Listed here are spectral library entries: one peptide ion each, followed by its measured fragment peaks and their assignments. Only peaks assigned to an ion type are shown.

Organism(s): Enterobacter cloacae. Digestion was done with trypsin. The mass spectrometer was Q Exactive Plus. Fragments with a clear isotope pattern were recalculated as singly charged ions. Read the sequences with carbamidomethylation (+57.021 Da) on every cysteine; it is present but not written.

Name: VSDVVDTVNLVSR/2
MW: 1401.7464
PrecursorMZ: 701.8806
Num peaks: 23
159.113 7 a2
169.098 4 b2-H2O
175.120 13 y1
187.108 21 b2
199.144 4 internal VV
215.103 7 internal DV
262.152 7 y2
284.125 23 b3-H2O
302.135 66 b3
361.220 5 y3
373.209 29 a4
401.204 29 b4
500.274 4 b5
588.348 19 y5
687.416 15 y6
788.465 37 y7
885.486 5 y8-H2O
903.492 100 y8
984.550 7 y9-H2O
1002.560 95 y9
1101.625 11 y10
1216.658 16 y11
1303.679 6 y12
Chance of being right: 0.99

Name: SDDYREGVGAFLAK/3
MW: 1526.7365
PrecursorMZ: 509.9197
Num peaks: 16
120.081 94 Imm-F
129.103 84 y1-H2O
130.087 33 y1-NH3
136.076 100 Imm-Y
147.113 45 y1
175.072 41 a2
201.125 17 y2-NH3
203.067 36 b2
218.151 38 y2
276.137 13 internal GAF
331.237 17 y3
478.306 16 y4
605.834 54 y11++
823.326 18 b7
1325.689 89 y12
1440.711 30 y13
Chance of being right: 0.99